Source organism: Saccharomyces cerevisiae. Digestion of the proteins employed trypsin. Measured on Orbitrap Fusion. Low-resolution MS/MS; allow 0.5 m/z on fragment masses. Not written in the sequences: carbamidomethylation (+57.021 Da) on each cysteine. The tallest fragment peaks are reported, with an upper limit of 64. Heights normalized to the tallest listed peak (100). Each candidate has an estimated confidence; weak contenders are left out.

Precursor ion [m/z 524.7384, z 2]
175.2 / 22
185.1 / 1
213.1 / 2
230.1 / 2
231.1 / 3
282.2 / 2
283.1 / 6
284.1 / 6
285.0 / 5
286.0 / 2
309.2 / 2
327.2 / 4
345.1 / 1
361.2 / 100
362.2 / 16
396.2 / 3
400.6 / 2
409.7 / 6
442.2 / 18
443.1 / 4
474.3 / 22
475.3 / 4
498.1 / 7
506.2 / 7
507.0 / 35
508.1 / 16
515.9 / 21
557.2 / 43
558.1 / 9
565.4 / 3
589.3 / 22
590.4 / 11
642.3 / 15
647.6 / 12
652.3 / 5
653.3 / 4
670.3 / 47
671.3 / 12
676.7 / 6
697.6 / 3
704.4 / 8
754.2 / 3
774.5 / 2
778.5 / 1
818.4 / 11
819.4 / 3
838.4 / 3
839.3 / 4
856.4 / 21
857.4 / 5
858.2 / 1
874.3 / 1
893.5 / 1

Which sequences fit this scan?
1) ETNDDIWR - 99%

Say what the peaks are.
y1: 175.2
b2: 231.1
b3-H2O: 327.2
y2: 361.2
y2 iso1: 362.2
y6 2+: 409.7
b4-H2O: 442.2
b4-H2O iso1: 443.1
y3: 474.3
y3 iso1: 475.3
p-H2O 2+: 515.9
b5-H2O: 557.2
b5-H2O iso1: 558.1
y4: 589.3
y4 iso1: 590.4
b6-H2O: 670.3
y5: 704.4
y6: 818.4
y6 iso1: 819.4
b7-H2O: 856.4